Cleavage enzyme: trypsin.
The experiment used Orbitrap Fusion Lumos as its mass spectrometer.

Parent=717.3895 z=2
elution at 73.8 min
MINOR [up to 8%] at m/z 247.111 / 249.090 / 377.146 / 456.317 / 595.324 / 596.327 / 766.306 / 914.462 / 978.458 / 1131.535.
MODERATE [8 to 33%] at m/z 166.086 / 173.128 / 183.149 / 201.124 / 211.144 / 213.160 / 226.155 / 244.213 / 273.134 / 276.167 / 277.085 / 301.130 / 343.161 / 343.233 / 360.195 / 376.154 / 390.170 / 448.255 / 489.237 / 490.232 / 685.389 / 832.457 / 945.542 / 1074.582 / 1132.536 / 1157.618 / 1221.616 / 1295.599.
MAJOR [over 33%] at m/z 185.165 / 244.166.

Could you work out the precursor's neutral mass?
The m/z less the proton mass (1.00728), all multiplied by 2, is 1432.764 Da.

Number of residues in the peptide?
Length: 12 residues.

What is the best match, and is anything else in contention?
IVM[Oxidation]ELFNDIVPK [near certain, 99%]

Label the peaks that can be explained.
185.165 a2, 213.160 b2, 226.155 y2-18, 244.166 y2, 247.111 int(VM[Oxidation]), 249.090 int(M[Oxidation]E-28), 277.085 int(M[Oxidation]E), 343.161 int(NDI), 343.233 y3, 360.195 b3, 376.154 int(VM[Oxidation]E), 377.146 int(FND), 390.170 int(M[Oxidation]EL), 456.317 y4, 489.237 b4, 490.232 int(LFND), 685.389 y6, 832.457 y7, 914.462 b8-64, 945.542 y8, 978.458 b8, 1074.582 y9, 1157.618 y10-64, 1221.616 y10

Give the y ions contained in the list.
y2, y3, y4, y6, y7, y8, y9 and y10.

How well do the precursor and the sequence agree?
Error in ppm: +0.6 (calculated m/z 717.3891).

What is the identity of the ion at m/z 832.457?
m/z 832.457: y7, the last 7 residues (FNDIVPK), charge 1+.